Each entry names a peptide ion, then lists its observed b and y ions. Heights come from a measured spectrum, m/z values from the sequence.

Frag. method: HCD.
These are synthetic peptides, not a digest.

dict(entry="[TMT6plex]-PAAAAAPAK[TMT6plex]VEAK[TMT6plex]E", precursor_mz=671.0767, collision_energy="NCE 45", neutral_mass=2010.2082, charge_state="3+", m_z=[148.060,398.260,469.297,505.318,540.334,576.355,581.366,604.382,611.371,653.916,682.409,700.929,705.398,736.448,771.966,804.466,807.485,850.498,1161.724,1329.814], height=[100,250,600,420,960,890,70,260,1000,70,650,260,510,100,160,510,90,110,80,160], assignment=["y1","b2","b3","y2","b4","y3","y6^2","b9^2","b5","b10^2","b6","y9^2","y4","y10^2","y11^2","y5","y12^2","b8","y6","y8"])

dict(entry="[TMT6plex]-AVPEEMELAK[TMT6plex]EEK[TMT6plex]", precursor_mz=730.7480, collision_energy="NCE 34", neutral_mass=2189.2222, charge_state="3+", m_z=[301.207,376.276,400.276,496.313,497.328,505.318,531.832,588.374,626.371,634.361,652.895,718.415,755.414,778.942,782.936,843.463,847.458,886.454,895.984,907.984,945.518,991.619,1015.497,1128.581,1175.740,1199.618], height=[650,210,1000,110,10,130,130,240,70,160,60,160,110,90,100,70,40,30,850,70,120,40,70,20,20,20], assignment=["b1","y1","b2","y4^2","b3","y2","y5^2","y6^2","b4","y3","y7^2","y8^2","b5","b10^2","y9^2","b11^2","y10^2","b6","y11^2","b12^2","y12^2","y4","b7","b8","y6","b9"])

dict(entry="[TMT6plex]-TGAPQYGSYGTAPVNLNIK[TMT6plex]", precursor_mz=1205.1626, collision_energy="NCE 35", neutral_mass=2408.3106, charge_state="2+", m_z=[331.218,376.276,388.239,459.276,489.360,556.329,603.403,684.388,716.487,830.530,847.451,904.473,991.505,1026.651,1097.688,1154.568,1198.736,1211.589,1255.757,1312.637,1383.674,1505.853,1562.874,1951.049], height=[180,940,370,1000,400,50,430,480,200,280,290,250,260,890,200,190,60,110,210,250,390,80,140,110], assignment=["b1","y1","b2","b3","y2","b4","y3","b5","y4","y5","b6","b7","b8","y7","y8","b9","y9","b10","y10","b11","b12","y12","y13","y16"])

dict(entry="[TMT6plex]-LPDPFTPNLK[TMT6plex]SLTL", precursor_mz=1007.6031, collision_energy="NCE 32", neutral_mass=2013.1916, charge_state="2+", m_z=[343.254,440.307,555.334,557.855,730.440,790.524,791.474,799.455,834.990,836.480,891.532,900.503,903.608,942.056,1114.703,1215.751,1459.872,1671.952], height=[730,20,1000,30,70,60,110,40,90,140,120,50,20,110,230,60,310,70], assignment=["b1","b2","b3","y8^2","y11^2","y5","b10^2","b5","b11^2","y13^2","b12^2","b6","y6","b13^2","y8","y9","y11","y13"])